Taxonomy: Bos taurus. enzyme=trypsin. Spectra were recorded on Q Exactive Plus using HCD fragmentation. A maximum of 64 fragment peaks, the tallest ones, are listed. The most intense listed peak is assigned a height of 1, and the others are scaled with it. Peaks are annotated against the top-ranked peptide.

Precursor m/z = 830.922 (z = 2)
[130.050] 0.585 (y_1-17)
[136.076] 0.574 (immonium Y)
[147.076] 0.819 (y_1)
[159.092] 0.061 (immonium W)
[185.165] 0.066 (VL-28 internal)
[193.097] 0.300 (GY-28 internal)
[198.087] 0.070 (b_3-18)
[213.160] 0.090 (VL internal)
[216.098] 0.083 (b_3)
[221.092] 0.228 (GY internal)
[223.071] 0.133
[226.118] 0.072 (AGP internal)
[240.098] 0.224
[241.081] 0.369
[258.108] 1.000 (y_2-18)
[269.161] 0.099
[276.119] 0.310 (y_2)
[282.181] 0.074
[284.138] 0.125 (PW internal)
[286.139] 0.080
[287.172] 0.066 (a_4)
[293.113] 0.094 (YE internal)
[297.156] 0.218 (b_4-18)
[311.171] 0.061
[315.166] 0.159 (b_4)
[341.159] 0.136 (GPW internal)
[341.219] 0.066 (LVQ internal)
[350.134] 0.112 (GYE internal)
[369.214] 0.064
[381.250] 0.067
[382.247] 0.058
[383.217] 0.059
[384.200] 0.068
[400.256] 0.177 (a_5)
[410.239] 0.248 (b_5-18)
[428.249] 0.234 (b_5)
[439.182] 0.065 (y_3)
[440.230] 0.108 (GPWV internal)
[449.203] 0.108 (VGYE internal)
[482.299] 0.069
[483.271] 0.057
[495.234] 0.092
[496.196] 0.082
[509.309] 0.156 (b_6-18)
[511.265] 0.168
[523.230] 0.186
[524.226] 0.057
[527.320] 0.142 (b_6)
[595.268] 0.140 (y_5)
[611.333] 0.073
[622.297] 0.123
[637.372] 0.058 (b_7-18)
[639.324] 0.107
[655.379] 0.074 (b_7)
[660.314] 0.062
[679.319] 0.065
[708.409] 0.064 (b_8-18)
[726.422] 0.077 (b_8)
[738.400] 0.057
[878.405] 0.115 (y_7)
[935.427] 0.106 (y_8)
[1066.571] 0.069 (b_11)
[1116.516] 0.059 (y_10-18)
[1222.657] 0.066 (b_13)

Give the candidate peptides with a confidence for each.
AGSVLVQAGPWVGYEQ [very high, 99%]

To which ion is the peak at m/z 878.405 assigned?
m/z 878.405 is identified as y_7, representing the last 7 residues (PWVGYEQ), charge 1+.

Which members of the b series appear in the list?
b3, b4, b5, b6, b7, b8, b11 and b13.